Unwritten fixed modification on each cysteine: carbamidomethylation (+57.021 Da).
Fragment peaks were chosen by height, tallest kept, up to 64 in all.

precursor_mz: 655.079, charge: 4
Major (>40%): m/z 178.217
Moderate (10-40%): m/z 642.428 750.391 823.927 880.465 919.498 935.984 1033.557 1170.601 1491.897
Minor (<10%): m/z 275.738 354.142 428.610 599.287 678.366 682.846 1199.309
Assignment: EQNLNMQLFSEIHNLQNK[+114.0429]FR
Certainty: 90%
Modifications: a diglycine remnant of ubiquitin on K18
Chemical formula: C113H177N35O35S
Theoretical neutral mass: 2616.2867 Da
Bond coverage: 8 of 19
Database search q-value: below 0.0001
Species: Homo sapiens
Fragment ions:
* 354.142 = b3-H2O
* 599.287 = b5
* 678.366 = y4
* 750.391 = y11++
* 823.927 = y12++
* 880.465 = y13++
* 919.498 = y6
* 935.984 = y14-NH3++
* 1033.557 = y7
* 1170.601 = y8

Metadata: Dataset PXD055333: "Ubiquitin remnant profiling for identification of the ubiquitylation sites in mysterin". Organism(s): Homo sapiens. The study maps ubiquitylation sites in the ubiquitin ligase mysterin by ubiquitin remnant (K-ε-GG) profiling. HEK293T cells transiently expressed FLAG-tagged wild-type mysterin or its RING finger, RZ finger, ATPase, or combined mutants, or an empty mock control, each in duplicate. The protease used was trypsin. The instrument was Orbitrap Fusion Lumos, and the fragmentation method was HCD.